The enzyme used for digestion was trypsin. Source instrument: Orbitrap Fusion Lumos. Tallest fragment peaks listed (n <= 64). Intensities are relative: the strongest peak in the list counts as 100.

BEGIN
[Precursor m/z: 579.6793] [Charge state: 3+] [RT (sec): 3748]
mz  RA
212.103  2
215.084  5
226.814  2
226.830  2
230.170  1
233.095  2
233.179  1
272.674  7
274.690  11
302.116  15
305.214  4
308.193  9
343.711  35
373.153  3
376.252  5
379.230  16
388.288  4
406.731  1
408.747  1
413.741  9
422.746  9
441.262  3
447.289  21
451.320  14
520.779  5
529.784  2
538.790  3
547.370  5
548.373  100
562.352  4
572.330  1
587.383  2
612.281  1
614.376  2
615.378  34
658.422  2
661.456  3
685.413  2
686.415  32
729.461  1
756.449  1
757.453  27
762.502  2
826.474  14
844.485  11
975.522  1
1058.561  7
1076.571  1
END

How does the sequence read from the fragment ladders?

The neutral mass calculated from the precursor m/z 579.6793 and charge 3+ is 1736.016 Da.

y ladder (C-terminus first), start = water + proton (19.018):
y1 451.320: +432.302 = K(+304.21)
y2 548.373: +97.053 = P
y3 661.456: +113.083 = L/I
y4 762.502: +101.046 = T
MH+ minus the last y ion: 974.52 = a gap, left open

b ions in order from the N-terminus, measured from a proton (1.007):
b1 376.252: +375.245 = A with the terminal +304.21
b2 447.289: +71.037 = A
b4 615.378: +168.089 = possibly A + P
b5 686.415: +71.037 = A
b6 757.453: +71.038 = A
b7 844.485: +87.032 = S
b8 975.522: +131.037 = M
b9 1076.571: +101.049 = T
Subtracting water and the last b ion from MH+: 642.44 = a gap, left open

The steps fix (+304.21)-AA<168.089>AASMTLPK(+304.21), where a mass stands for residues that they leave open. Any L could be I.

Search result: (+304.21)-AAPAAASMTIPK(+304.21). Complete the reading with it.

Gap 168.089 -> PA (168.090)
Whole peptide: calculated 1736.015 Da, measured 1736.016.

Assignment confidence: 99%
Interpreted peaks:
ion	m/z
int. MT-H2O	215.084
int. MT	233.095
y2++	274.690
cleaved tag	305.214
b1	376.252
b2	447.289
y1	451.320
y2	548.373
a4	587.383
b4	615.378
a5	658.422
y3	661.456
b5	686.415
a6	729.461
b6	757.453
y4	762.502
b7-H2O	826.474
b7	844.485
b8	975.522
b9-H2O	1058.561
b9	1076.571